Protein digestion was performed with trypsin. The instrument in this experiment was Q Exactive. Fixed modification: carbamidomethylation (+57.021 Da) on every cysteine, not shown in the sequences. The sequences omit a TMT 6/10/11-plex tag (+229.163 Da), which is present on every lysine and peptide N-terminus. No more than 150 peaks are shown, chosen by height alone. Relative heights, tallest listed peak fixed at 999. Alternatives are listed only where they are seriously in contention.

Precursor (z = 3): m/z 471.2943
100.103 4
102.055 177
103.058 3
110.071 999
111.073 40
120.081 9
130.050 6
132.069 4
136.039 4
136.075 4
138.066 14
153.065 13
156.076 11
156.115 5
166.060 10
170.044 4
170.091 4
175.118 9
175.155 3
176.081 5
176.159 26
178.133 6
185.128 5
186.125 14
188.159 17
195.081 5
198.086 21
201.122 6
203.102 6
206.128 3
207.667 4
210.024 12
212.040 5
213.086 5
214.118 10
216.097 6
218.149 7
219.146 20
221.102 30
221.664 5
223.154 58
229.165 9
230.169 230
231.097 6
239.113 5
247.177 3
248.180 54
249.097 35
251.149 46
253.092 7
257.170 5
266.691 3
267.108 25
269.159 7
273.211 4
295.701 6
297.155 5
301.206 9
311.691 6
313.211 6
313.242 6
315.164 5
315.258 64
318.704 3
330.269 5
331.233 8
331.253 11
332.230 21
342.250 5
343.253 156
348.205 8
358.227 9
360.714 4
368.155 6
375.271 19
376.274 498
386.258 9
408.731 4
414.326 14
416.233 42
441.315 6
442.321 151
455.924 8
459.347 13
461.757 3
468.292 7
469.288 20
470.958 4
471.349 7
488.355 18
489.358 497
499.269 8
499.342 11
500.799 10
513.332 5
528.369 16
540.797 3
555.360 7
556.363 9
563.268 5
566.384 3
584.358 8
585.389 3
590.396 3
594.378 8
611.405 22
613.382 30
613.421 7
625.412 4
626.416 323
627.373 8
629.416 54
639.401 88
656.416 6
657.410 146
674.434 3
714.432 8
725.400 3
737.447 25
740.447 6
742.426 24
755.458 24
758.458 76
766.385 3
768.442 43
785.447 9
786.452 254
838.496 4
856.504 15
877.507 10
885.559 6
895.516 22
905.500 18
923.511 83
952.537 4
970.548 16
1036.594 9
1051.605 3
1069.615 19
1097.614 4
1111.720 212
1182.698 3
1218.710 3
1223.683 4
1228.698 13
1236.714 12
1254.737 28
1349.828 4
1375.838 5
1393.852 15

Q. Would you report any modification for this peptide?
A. Modifications to report: none.

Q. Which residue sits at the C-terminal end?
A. Lysine (K)

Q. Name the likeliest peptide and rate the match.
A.
#1 IVNTEHLK (0.99)

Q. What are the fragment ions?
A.
110.071,Imm-H
376.274,y(1)
489.358,y(2)
626.416,y(3)
786.452,b(5)
230.169,intact tag
102.055,Imm-E
343.253,b(1)
442.321,b(2)
657.410,b(4)
639.401,b(4)-H2O
923.511,b(6)
758.458,a(5)
315.258,a(1)
223.154,internal-HL-CO
629.416,a(4)
251.149,internal-HL
768.442,b(5)-H2O
111.073,Imm-H iso1
249.097,internal-EH-H2O
267.108,internal-EH
737.447,y(4)-H2O
755.458,y(4)
895.516,a(6)
198.086,internal-NT-H2O
1069.615,y(7)
905.500,b(6)-H2O
970.548,y(6)
528.369,a(3)
856.504,y(5)
186.125,internal-VN-CO
414.326,a(2)
214.118,internal-VN
556.363,b(3)
1036.594,b(7)
471.349,y(2)-H2O
216.097,internal-NT
368.155,internal-TEH
231.097,internal-TE
203.102,internal-TE-CO
239.113,internal-EH-CO
297.155,internal-VNT-H2O
315.164,internal-VNT
213.086,internal-TE-H2O
952.537,y(6)-H2O
838.496,y(5)-H2O
103.058,Imm-E iso1
1051.605,y(7)-H2O

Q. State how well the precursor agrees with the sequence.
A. That is an error of +0.7 ppm, since the calculated m/z is 471.2940.

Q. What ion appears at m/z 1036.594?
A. The ion at m/z 1036.594 is b(7), corresponding to the first 7 residues (IVNTEHL), charge 1+.

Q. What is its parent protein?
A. Dynactin subunit 3 (NEMVEDRAFT_v1g241150, A7RWD0), residues 115 to 122.

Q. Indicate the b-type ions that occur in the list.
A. b1, b2, b3, b4, b5, b6 and b7.